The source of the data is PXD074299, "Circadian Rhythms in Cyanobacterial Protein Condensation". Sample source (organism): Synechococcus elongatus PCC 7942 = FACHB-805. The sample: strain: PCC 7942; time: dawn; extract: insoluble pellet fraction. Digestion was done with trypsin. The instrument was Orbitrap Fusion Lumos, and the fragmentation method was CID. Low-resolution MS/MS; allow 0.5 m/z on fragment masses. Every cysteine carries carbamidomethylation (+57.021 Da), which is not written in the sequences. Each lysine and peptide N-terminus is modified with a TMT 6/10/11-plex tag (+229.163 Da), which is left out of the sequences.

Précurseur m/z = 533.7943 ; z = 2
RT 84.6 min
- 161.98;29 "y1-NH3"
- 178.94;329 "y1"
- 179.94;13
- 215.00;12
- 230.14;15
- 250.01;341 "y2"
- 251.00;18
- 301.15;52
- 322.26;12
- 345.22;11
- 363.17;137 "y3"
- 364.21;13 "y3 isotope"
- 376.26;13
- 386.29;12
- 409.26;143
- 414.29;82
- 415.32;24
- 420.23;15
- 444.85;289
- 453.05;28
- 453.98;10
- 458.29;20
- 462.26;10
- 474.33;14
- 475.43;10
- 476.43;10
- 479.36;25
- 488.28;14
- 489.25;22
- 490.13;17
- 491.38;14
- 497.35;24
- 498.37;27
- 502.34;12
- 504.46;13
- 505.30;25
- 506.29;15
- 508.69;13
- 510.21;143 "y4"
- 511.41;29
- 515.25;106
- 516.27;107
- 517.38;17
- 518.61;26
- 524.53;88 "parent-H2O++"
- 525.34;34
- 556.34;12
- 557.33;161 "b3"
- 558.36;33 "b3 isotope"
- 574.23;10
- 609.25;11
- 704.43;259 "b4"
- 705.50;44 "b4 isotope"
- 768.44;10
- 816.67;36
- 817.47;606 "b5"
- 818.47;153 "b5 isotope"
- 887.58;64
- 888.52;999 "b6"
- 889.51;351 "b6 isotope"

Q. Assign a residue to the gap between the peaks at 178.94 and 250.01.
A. The spacing comes out at 71.07. That corresponds to alanine (A), residue mass 71.04.

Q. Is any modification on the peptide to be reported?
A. Negative.

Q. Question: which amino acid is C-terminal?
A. Cysteine (C)

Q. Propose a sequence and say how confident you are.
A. {"DIVFLAC": "firm"}

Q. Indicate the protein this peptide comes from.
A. Acetylglutamate kinase (argB, Q6V1L5), residues 53 to 59.